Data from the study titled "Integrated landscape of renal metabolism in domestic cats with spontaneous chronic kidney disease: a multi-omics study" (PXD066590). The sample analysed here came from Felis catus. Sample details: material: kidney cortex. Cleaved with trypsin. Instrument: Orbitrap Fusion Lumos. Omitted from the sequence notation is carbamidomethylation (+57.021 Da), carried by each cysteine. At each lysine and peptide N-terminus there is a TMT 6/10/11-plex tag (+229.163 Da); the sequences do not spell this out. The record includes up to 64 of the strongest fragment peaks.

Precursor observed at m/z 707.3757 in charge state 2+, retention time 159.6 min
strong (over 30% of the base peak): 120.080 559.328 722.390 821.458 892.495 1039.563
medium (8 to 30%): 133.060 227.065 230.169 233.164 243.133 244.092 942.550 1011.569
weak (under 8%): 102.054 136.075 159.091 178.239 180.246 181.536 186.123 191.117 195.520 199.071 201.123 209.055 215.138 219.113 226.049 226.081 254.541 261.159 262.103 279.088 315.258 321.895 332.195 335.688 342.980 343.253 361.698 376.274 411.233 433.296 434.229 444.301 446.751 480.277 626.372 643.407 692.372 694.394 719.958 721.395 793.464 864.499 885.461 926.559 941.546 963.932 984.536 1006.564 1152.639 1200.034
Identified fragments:
y1 +N: 133.060
y2 +E: 262.103
b1 +L: 343.253
b2 +T: 444.301
b3 +D: 559.328
b4 +Y: 722.390
b5 +V: 821.458
b6 +A: 892.495
b7 +F: 1039.563
b8 +L: 1152.639
y2-H2O: 244.092
a1: 315.258
a4: 694.394
a5: 793.464
a6: 864.499
a7: 1011.569
AF-CO internal: 191.117
LE-CO internal: 215.138
AF internal: 219.113
FL-CO internal: 233.164
LE internal: 243.133
FL internal: 261.159
AFL internal: 332.195
Imm-E: 102.054
Imm-F: 120.080
Imm-Y: 136.075
tag ion: 230.169
Top candidate: LTDYVAFLEN
Estimated probability: 99%
Molecular formula: C63[13C]4H101N12[15N]O20
Calculated monoisotopic mass: 1412.7390 Da
Intensity explained: 80%
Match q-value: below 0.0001
Observed mass: 1412.737 Da